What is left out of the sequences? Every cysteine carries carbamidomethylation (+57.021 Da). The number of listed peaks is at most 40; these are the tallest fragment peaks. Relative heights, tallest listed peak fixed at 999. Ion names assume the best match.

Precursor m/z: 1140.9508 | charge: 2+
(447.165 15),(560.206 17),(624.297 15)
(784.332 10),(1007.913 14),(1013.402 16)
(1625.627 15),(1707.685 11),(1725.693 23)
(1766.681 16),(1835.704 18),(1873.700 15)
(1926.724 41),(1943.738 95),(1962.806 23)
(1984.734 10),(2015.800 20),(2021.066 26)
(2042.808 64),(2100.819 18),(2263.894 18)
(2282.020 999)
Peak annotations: y6 = 624.297 | y7 +C = 784.332 | y17 = 1962.806 | b17 = 1943.738 | b18 +V = 2042.808 | b17-17 = 1926.724 | b18-17(2+) = 1013.402
Leading candidate: GCTPCFCFGHSSVCTNAVGY - 90%
Modifications: only the fixed ones; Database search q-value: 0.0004; Protein: Laminin subunit gamma-1 (LAMC1, P11047); Location: 491-510; Taxon: Homo sapiens; Residues whose order the peaks leave open: G1-T3, P4-V13, T15-A17, G19-Y20

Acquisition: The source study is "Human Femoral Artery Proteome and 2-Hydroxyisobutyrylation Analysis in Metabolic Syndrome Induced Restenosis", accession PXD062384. Organism(s): Homo sapiens. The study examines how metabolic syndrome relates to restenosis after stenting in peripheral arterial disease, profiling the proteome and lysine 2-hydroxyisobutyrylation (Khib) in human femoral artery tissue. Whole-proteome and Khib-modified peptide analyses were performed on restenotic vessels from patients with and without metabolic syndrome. Peptides were generated by digestion with trypsin. The mass spectrometer was timsTOF Pro. Fragment peaks have been charge-reduced to 1+ wherever their charge could be determined.